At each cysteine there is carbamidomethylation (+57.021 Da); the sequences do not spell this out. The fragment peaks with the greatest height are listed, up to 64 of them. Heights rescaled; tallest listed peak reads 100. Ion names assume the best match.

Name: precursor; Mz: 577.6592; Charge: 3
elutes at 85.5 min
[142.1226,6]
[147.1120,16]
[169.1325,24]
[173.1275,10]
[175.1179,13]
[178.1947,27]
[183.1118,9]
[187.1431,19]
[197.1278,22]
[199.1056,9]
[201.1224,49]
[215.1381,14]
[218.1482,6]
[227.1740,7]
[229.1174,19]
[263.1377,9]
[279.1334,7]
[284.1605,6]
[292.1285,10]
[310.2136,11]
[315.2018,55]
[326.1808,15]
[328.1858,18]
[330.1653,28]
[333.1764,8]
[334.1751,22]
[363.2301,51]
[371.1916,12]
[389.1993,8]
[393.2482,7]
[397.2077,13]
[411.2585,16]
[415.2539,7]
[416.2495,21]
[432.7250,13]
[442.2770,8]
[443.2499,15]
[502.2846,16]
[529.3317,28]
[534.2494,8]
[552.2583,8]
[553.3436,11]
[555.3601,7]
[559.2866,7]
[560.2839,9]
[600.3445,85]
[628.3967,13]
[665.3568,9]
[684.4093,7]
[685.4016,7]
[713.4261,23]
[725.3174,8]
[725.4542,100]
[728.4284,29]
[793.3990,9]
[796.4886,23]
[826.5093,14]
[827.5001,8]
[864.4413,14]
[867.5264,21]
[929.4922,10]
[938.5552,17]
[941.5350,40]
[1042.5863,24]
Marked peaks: y1 +K 147.11, y2 +A 218.15, y3 +P 315.20, y4 +T 416.25, y5 +L 529.33, y6 +V 628.40, y7 +P 725.45, y7^2+ 363.23, y8 +A 796.49, y9 +A 867.53, y10 +A 938.56, b2 +IS 201.12, b4 +ST 389.20, b5 +L 502.28, b6 +Y 665.36, b7 +Q 793.40, b8 +A 864.44, b2-H2O 183.11, b4-H2O 371.19, a2 173.13, PV-CO internal 169.13, TL-CO internal 187.14, PV internal 197.13, TP internal 199.11, TL internal 215.14, YQ internal 292.13, PVL internal 310.21, PVLT internal 411.26
Candidates:
1) ISSTLYQAAAPVLTPAK | 99%
Mods: none; Molecular formula: C79H131N19O24; Monoisotopic mass: 1729.9614 Da; Mass error: -3.3 ppm; Intensity explained: 53%; From protein: Dolichyl-diphosphooligosaccharide--protein glycosyltransferase subunit KCP2 (KRTCAP2, Q8N6L1); Location: 111-127; Observed mass: 1729.956 Da; Order taken from the database: I1-S2, S3-T4

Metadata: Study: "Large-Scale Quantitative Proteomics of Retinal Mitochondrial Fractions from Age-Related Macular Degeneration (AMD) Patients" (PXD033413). Taxon: Homo sapiens. Peptides were generated by digestion with trypsin. Mass spectrometer used: Orbitrap Fusion Lumos.